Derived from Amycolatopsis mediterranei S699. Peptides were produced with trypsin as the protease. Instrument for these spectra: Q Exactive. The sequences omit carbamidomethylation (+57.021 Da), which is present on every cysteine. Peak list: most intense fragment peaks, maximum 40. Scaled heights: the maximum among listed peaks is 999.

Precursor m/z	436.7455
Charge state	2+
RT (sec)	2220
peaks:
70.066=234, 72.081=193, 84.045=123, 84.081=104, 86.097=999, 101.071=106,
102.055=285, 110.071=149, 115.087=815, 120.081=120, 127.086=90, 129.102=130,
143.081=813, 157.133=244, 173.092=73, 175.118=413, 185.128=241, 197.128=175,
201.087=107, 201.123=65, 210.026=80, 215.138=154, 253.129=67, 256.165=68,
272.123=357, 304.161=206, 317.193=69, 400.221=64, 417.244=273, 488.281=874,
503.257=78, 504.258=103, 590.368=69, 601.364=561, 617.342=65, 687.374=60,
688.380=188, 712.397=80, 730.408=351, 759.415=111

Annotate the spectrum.
175.118 → y1 +R
304.161 → y2 +E
417.244 → y3 +L
488.281 → y4 +A
601.364 → y5 +I
730.408 → y6 +E
143.081 → b2 +AA
272.123 → b3 +E
400.221 → y3-NH3
712.397 → y6-H2O
115.087 → a2
157.133 → internal IA-CO
173.092 → internal AE-CO
185.128 → internal IA
201.087 → internal AE
84.045 → E-H2O immonium
86.097 → L/I immonium
102.055 → E immonium

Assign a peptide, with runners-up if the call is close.
AAEIALER (confident)

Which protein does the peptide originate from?
Probable acetyl-CoA acetyltransferase (RAM_09435, A0A9R0NTK8), residues 295 to 302.

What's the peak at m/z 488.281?
m/z 488.281 represents y4, namely the last 4 residues (ALER), charge 1+.

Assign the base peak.
m/z 86.097: L/I immonium, the immonium ion of leucine or isoleucine.